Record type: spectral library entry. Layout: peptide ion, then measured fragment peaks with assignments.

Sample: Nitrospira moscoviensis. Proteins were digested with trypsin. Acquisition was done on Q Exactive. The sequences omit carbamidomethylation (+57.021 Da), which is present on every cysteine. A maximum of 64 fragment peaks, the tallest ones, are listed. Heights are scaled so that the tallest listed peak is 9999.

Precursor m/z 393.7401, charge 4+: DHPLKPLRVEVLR
110.072[2323] [Imm-H]
112.087[495] [Imm-R-NH3]
115.086[476]
120.081[693]
123.080[554]
127.040[841]
129.103[9999]
130.086[498]
131.082[733]
132.081[468]
136.076[1439]
136.087[574]
143.119[931]
147.113[794]
157.134[1048]
158.093[1127] [y1-NH3+]
159.076[1245]
173.045[520]
175.119[4919] [y1+]
179.118[844]
183.150[3098] [internal PL-CO]
198.088[644]
209.115[685]
211.145[700] [internal PL]
215.139[570]
216.114[464]
225.098[1432] [a2+]
227.103[1182]
235.082[974] [b2-H2O+]
236.067[1072]
243.651[722]
244.108[539]
244.167[771]
253.094[5829] [b2+]
260.198[1155]
263.114[858]
272.150[934]
288.204[853] [y2+]
303.215[751]
327.879[540] [y8+++]
332.137[626] [b3-H2O+]
334.213[1089]
339.242[499] [internal PLK]
345.224[1445]
350.148[1631] [b3+]
387.273[638] [y3+]
416.299[825]
422.226[714]
435.238[558]
442.789[2499] [y7++]
458.310[2494]
482.805[574] [y8-NH3++]
486.294[1568]
491.315[6991] [y8++]
545.343[934]
555.362[1147] [y9++]
595.362[696] [internal PLRVE]
602.351[812]
611.906[724] [y10++]
615.386[734] [y5+]
628.417[2064]
658.427[558]
715.448[588]
754.462[544] [y6-NH3+]
Confidence: secure

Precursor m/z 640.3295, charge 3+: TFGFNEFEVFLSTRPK
132.080[535]
133.086[1073]
136.076[4096]
143.118[1445]
144.081[867]
145.049[1269]
145.096[565]
147.113[762] [y1+]
157.133[1485]
158.094[719]
159.092[676]
171.113[782]
171.149[828]
173.129[828]
175.120[2312]
176.107[1053]
177.102[1970]
183.149[689]
185.129[712]
185.165[482]
187.071[513]
187.144[703]
197.130[530]
199.182[1629]
201.123[1199]
205.098[539]
215.139[1034]
221.129[9999] [a2+]
226.119[612]
227.102[469]
227.175[876]
228.134[555]
229.118[598]
243.134[532]
244.093[1535]
244.166[614] [y2+]
245.129[721]
246.156[520]
249.124[1388] [b2+]
277.119[721]
285.157[465]
288.118[549]
306.146[665] [b3+]
319.141[612] [internal GFN]
355.208[594] [internal TRP]
391.162[652] [internal FNE]
431.157[499]
448.185[598] [internal GFNE]
465.252[465]
501.317[571] [y4+]
550.221[580]
588.348[2549] [y5+]
615.341[1310]
635.386[496]
701.429[2370] [y6+]
722.411[489]
848.501[2873] [y7+]
931.537[508]
947.577[1875] [y8+]
1006.518[496]
1076.614[1378] [y9+]
1223.685[1299] [y10+]
1224.672[608]
1466.782[518]
Confidence: secure

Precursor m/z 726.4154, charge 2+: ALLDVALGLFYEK
110.072[460]
120.081[2311] [Imm-F]
127.040[510]
129.103[2055] [y1-H2O+]
130.087[859] [y1-NH3+]
136.076[950] [Imm-Y]
143.118[362] [internal VA-CO]
145.050[972]
147.113[1941] [y1+]
157.134[9999] [a2+]
159.092[610]
163.115[1193]
171.113[782] [internal VA]
173.129[754]
185.129[8495] [b2+]
186.135[402]
187.108[428] [internal DV-CO]
199.181[846] [internal LL-CO]
201.124[944] [internal LD-CO]
211.145[401]
211.181[397]
215.103[735] [internal DV]
227.176[586] [internal LL]
229.119[1637] [internal LD]
239.176[885]
240.135[520]
242.150[1059] [internal ALG]
253.192[504]
256.166[500]
258.145[1384] [y2-H2O+]
261.159[376] [internal LF]
273.160[360]
276.156[1338] [y2+]
283.143[748] [internal FY-CO]
284.197[872] [internal VAL]
286.140[2191] [internal DVA]
293.114[567] [internal YE]
298.213[918] [b3+]
300.156[433]
310.213[483]
311.141[683] [internal FY]
318.182[1416] [internal GLF]
327.239[614]
328.188[906] [internal LDV]
342.203[1014] [internal LLD]
355.236[628] [internal ALGL]
357.177[474]
367.235[388]
399.224[1543] [internal LDVA]
413.239[1792] [b4+]
439.218[2824] [y3+]
456.246[720]
467.287[645]
470.261[754]
512.310[437] [b5+]
569.332[643]
586.288[2793] [y4+]
699.374[751] [y5+]
756.394[2949] [y6+]
869.477[1782] [y7+]
940.515[2553] [y8+]
1039.587[910] [y9+]
1154.609[1074] [y10+]
1267.692[553] [y11+]
Confidence: secure

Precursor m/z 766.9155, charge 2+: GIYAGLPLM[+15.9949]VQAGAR
110.072[1188]
119.050[450]
120.081[1365]
129.103[3513]
130.066[422]
130.087[713]
136.076[9999] [Imm-Y]
141.103[455]
143.118[1871] [a2+]
147.113[735]
159.092[767]
159.113[969]
169.134[426]
171.113[1196] [b2+]
173.129[458]
175.120[1262] [y1+]
183.149[914]
186.088[443]
197.129[519]
199.181[884]
207.114[508]
211.145[506]
211.181[639]
212.104[399]
216.099[476]
227.176[648]
228.135[1283]
233.129[448]
235.108[1027]
235.145[483]
239.176[624]
254.151[500]
261.125[485]
285.156[1246]
292.130[1593] [internal YAG]
299.172[1056] [internal VQA]
303.173[643]
334.177[1553] [b3+]
349.152[643]
358.179[415] [internal PLM[+15.9949]]
360.193[655] [internal LM[+15.9949]V]
377.219[525]
384.261[451]
402.238[685]
417.213[712]
434.242[1625] [a5+]
462.236[901] [b5+]
473.276[559]
479.762[798] [y9++]
529.302[469]
530.298[489]
547.323[536]
601.341[554] [y6+]
684.378[485] [y7-CH4SO+]
748.381[701] [y7+]
843.359[734]
894.518[7743] [y9-CH4SO+]
896.507[438]
958.515[3891] [y9+]
1064.622[1695] [y11-CH4SO+]
1128.628[817] [y11+]
1135.664[770] [y12-CH4SO+]
1136.680[1743]
1137.662[541]
Confidence: secure

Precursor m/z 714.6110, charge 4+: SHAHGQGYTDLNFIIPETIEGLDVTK
199.108[4174] [internal PE-CO]
199.181[1805] [internal II-CO]
201.124[2954] [internal VT]
204.134[1337]
215.140[2453] [internal TI]
217.081[1736] [internal TD]
225.099[2231] [b2+]
227.103[7162] [internal PE]
227.177[1077] [internal II]
228.135[1500] [internal LN]
229.119[1625] [internal DL]
234.124[2274]
243.133[1760] [internal IE]
248.161[2785] [y2+]
249.161[1985]
250.120[1354]
284.125[1160]
286.141[1311] [internal GLD]
296.135[1388] [b3+]
310.139[4189] [internal PET-H2O]
328.151[5302] [internal PET]
347.228[2274] [y3+]
353.162[2021]
360.120[1485]
371.172[1466]
375.203[1152] [internal LNF]
385.211[1134] [internal GLDV]
388.115[1368]
417.142[1344]
456.263[2549]
462.258[2228] [y4+]
470.364[1067]
484.256[2499]
527.723[8974] [b10++]
570.275[2578] [internal PETIE]
584.261[3689] [b11++]
592.311[1572] [y11-H2O++]
601.321[2107] [y11++]
618.277[2208] [b6+]
627.289[1669]
632.367[4445] [y6+]
632.783[1341]
641.286[9540] [b12++]
669.409[1133]
682.340[2568]
700.825[1166]
705.352[2939]
706.334[2164]
743.402[1206] [y7-H2O+]
761.408[4333] [y7+]
769.350[1076]
771.866[1206]
833.449[1745]
838.360[1722] [b8+]
855.414[1598]
874.493[2032] [y8+]
971.509[1069]
975.536[5107] [y9+]
1054.430[2898] [b10+]
1104.581[1478] [y10+]
1167.533[1577] [b11+]
1183.617[1260] [y21++]
1201.630[9999] [y11+]
1281.566[2060] [b12+]
Confidence: secure